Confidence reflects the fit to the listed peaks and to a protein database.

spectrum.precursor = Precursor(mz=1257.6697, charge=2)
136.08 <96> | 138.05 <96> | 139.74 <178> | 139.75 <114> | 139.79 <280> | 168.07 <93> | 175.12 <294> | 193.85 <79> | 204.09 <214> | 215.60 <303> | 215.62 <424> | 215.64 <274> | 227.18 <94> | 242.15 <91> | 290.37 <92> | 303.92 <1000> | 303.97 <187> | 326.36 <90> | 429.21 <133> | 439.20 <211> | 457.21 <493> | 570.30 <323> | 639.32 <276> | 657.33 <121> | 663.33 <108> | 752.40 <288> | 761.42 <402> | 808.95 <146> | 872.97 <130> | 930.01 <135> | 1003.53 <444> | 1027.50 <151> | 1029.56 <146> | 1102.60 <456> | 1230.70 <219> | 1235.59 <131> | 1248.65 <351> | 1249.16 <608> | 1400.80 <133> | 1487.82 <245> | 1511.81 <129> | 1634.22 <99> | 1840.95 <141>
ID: C(pyrocam)LTVLSLQESGLKVNQPASFAIR
Estimated confidence: 70%
Measured neutral mass: 2513.325 Da
Peak labels:
y1 175.12
LQ internal 242.15
a4 429.21
b4-18 439.20
b4 457.21
b5 570.30
b6-18 639.32
b6 657.33
b7-18 752.40
y7 761.42
y15^2 808.95
y16^2 872.97
y9 1003.53
b9 1027.50
y19^2 1029.56
y10 1102.60
y11 1230.70
p-17^2 1249.16
y13 1400.80
y14 1487.82
b14 1511.81

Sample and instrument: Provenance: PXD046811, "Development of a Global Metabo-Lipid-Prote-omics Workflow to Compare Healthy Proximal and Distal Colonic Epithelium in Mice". The sample derives from Mus musculus. Sample details: genotype: wild type; health: healthy. Cleavage enzyme: trypsin. Recorded with HCD fragmentation (instrument: Q Exactive HF-X).